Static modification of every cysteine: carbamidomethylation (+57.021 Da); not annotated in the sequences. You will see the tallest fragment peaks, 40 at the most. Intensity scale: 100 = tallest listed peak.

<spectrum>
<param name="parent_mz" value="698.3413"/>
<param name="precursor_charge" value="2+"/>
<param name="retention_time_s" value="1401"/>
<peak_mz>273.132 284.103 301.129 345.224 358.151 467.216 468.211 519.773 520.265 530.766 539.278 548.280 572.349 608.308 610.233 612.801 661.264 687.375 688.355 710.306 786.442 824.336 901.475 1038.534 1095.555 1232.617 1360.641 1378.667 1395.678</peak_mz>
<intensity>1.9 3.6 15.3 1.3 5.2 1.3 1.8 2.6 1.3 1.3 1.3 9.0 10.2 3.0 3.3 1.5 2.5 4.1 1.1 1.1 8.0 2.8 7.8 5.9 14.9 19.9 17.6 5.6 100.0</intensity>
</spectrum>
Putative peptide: YHGHDVDLNGLR - 99%
Modified residues: none
Chemical formula: C60H90N20O19
Calculated monoisotopic mass: 1394.6691 Da
Precursor error: -0.8 ppm
Bonds covered: 8 of 11
Measured neutral mass: 1394.668 Da
Stretches of unproven order: L8-N9, G10-R12
Assignments:
273.132	a_2
301.129	b_2
345.224	y_3
358.151	b_3
519.773	y_9²⁺
539.278	y_10-H2O²⁺
548.280	y_10²⁺
572.349	y_5
610.233	b_5
687.375	y_6
786.442	y_7
824.336	b_7
901.475	y_8
1038.534	y_9
1095.555	y_10
1232.617	y_11
1395.678	p

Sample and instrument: Sampled organism(s): Caulobacter vibrioides NA1000. The sample: strain: NA1000; material: whole cells. Enzymatic digestion was performed using trypsin. Data were collected on timsTOF Pro.